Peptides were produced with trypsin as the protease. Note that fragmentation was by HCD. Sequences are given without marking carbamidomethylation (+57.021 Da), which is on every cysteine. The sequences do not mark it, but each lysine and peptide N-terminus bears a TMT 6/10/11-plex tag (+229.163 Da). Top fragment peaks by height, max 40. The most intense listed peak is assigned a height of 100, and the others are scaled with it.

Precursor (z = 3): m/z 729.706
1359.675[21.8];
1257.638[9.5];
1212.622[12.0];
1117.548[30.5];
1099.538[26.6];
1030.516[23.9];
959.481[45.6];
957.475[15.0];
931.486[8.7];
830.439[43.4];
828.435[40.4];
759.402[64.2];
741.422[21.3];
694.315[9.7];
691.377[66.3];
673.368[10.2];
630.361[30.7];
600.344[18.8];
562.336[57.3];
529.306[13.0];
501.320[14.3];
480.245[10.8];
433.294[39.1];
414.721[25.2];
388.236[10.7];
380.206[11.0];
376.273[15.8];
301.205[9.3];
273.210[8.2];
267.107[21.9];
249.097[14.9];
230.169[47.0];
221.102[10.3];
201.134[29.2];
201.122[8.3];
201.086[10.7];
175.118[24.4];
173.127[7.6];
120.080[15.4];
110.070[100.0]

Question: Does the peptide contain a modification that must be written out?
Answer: No, nothing to report.

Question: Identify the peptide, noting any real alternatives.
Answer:
1. ASLEEAEASLEHEEGK | 99%

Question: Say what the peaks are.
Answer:
110.07 imm(H)
691.38 y4
759.40 b5
562.34 y3
230.17 whole tag
959.48 b7
830.44 b6
828.44 y5
433.29 y2
630.36 b4
1117.55 b9
1099.54 b9-H2O
414.72 y5²⁺
1030.52 b8
267.11 internal-EH
1359.68 b11
376.27 y1
957.48 y6
249.10 internal-EH-H2O
501.32 b3
1212.62 b10-H2O
388.24 b2
201.09 internal-EA
673.37 y4-H2O
301.21 b1
931.49 a7
201.12 internal-SL
273.21 a1
173.13 internal-SL-CO

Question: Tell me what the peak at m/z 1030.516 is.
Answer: Peak m/z 1030.516 -> b8: the first 8 residues (ASLEEAEA), charge 1+.

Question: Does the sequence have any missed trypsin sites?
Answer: There are none.